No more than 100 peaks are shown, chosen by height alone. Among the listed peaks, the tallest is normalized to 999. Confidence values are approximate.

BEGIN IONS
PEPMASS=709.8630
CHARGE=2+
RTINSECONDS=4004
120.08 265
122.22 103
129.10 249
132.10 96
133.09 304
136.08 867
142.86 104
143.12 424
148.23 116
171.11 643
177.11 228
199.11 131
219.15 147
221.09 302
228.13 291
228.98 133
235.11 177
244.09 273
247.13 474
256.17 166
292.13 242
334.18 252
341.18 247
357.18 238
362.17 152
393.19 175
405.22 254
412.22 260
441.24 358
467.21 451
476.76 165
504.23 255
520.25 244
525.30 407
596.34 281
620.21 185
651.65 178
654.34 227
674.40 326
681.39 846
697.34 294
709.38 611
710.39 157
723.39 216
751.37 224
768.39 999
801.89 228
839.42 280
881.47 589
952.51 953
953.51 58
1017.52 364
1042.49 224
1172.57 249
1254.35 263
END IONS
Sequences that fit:
  INEPTAAAIAYGLD (0.50)
  INEPTAAALAYGLD (0.50)
These differ only by I and L, which have the same mass.
Precursor neutral mass: 1417.711 Da
Peak annotations, taking the likeliest candidate:
136.08 → imm. Y
228.13 → b2
247.13 → y2
256.17 → int AAI
292.13 → int AYG
334.18 → int YGL
341.18 → int PTAA
357.18 → b3
405.22 → int IAYG
412.22 → int PTAAA
467.21 → y4
520.25 → y5-H2O
525.30 → int PTAAAI
697.34 → b7
751.37 → b8-NH3
768.39 → b8
881.47 → b9
952.51 → b10
953.51 → b10 13C

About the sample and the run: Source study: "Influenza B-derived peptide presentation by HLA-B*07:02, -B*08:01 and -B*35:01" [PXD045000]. Sample: Homo sapiens. Recorded for this sample: strain: C1R.B*07:02; material: B-lymphoblastoid cells; genotype: transfected with HLA-B*07:02; treatment: uninfected; extract: HLA class I peptides immunopurified with W6/32 antibody; fraction: pool 2. The peptides were analyzed without enzymatic digestion. Run on Q Exactive.